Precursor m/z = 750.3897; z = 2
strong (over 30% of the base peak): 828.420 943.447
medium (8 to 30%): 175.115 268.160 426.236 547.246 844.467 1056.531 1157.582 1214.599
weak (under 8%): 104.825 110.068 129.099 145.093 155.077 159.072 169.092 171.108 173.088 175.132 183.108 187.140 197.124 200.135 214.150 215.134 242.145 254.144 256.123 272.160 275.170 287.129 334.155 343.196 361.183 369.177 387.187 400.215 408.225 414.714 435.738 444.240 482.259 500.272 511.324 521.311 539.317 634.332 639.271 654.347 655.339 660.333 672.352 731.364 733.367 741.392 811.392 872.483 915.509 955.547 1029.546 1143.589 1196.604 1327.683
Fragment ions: 361.183: y3 +GER | 547.246: y5 +GE | 660.333: y6 +I | 731.364: y7 +A | 828.420: y8 +P | 414.714: y8 2+ | 943.447: y9 +D | 1056.531: y10 +L | 1157.582: y11 +T | 1214.599: y12 +G | 1327.683: y13 +L | 343.196: b4 | 444.240: b5 +T | 672.352: b7 +LD | 1196.604: b13 | 811.392: y8-NH3 | 655.339: y13-H2O 2+ | 426.236: b5-H2O | 539.317: b6-H2O | 654.347: b7-H2O | 741.392: precursor-H2O 2+ | 272.160: int. TLG | 387.187: int. GTLD
Top candidate: ATLGTLDPAIGEGER (99%)
Modifications: none
Elemental formula: C63H106N18O24
Error: +1.4 ppm
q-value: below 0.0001
Protein: Precorrin-4 C11-methyltransferase (Pden_2540, A1B533)
Position in protein: 203-217
Observed mass: 1498.765 Da
Residues the ladder does not order: A1-T2, G11-E12, E14-R15
Probable co-eluting peptide: EDLNNAPIGTGPFR/2 at m/z 750.87, with 634.332: y6 | 844.467: y8 | 915.509: y9 | 1029.546: y10 | 1143.589: y11

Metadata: The biological source of the sample is Paracoccus denitrificans SD1. Experimental condition: material: cells. The digest was prepared with trypsin. MS2 spectra: HCD, acquired on Orbitrap Exploris 480.